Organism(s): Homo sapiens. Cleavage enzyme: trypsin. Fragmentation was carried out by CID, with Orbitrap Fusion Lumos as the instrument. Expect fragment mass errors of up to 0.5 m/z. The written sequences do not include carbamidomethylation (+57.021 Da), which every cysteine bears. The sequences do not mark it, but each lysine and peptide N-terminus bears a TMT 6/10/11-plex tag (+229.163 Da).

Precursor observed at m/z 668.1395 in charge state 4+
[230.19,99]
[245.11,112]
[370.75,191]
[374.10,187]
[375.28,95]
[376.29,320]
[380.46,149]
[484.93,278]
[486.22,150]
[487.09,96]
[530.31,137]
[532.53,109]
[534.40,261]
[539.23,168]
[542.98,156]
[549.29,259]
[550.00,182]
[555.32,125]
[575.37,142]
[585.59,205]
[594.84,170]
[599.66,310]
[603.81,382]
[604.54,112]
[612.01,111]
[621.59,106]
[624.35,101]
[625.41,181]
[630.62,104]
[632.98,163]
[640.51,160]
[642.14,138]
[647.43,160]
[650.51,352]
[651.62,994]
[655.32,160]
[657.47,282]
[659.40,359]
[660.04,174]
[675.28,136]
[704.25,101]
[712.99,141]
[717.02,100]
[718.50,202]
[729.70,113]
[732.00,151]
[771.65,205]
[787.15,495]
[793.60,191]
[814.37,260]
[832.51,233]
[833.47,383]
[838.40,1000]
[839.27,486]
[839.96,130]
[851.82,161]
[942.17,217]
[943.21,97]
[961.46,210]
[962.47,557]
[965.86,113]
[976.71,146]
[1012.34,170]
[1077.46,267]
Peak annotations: nothing assigned
Peptide call: unknown
Precursor neutral mass: 2668.529 Da